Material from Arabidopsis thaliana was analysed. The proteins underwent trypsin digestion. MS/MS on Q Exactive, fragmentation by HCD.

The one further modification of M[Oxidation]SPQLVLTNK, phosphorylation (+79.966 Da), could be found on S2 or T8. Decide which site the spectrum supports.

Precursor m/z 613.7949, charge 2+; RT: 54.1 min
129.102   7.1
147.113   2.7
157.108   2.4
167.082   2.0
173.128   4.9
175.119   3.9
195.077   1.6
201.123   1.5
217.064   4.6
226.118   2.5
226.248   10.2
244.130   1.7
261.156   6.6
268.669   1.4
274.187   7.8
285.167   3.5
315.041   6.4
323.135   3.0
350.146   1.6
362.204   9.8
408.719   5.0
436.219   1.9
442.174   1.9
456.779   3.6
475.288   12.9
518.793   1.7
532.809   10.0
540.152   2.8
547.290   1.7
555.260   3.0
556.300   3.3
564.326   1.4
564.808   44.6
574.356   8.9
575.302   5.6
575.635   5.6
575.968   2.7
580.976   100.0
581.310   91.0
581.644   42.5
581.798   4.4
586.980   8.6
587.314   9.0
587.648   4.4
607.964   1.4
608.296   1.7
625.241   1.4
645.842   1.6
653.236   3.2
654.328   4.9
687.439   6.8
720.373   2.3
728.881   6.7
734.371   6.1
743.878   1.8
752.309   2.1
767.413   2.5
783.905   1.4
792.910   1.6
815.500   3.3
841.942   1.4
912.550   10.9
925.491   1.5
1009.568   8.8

The modified residue is S2: M[Oxidation]S[Phospho]PQLVLTNK. With the modification on S2 there is a fit to y_3 at 362.204, y_4 at 475.288 and y_8 at 912.550; with it on T8 there is not.

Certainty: secure
Fragment matches: 147.11 (y_1); 261.16 (y_2); 362.20 (y_3); 475.29 (y_4); 574.36 (y_5); 687.44 (y_6); 815.50 (y_7); 912.55 (y_8); 456.78 (y_8(2+)); 315.04 (b_2); 540.15 (b_4); 653.24 (b_5); 752.31 (b_6); 129.10 (y_1-H2O); 244.13 (y_2-NH3); 217.06 (b_2-H3PO4); 442.17 (b_4-H3PO4); 555.26 (b_5-H3PO4); 654.33 (b_6-H3PO4); 767.41 (b_7-H3PO4); 625.24 (a_5); 564.81 (precursor-H3PO4(2+)); 581.80 (precursor-CH4SO(2+))